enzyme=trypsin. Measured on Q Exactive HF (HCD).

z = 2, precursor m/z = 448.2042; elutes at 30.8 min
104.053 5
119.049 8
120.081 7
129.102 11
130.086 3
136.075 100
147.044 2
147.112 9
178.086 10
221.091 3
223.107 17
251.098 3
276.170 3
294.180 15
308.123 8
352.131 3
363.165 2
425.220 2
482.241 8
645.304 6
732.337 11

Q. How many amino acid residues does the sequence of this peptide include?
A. Length: 7 residues.

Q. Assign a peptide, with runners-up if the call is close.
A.
1. YSYGMFK [99%]

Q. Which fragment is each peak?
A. 147.112 is y1+ +K, 294.180 is y2+ +F, 425.220 is y3+ +M, 482.241 is y4+ +G, 645.304 is y5+ +Y, 732.337 is y6+ +S, 129.102 is y1-H2O+, 130.086 is y1-NH3+, 276.170 is y2-H2O+, 223.107 is a2+, 221.091 is int. YG, 308.123 is int. SYG, 352.131 is int. YGM, 104.053 is M immonium, 120.081 is F immonium, 136.075 is Y immonium

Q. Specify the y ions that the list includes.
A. y1, y2, y3, y4, y5 and y6.

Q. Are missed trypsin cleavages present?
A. Zero.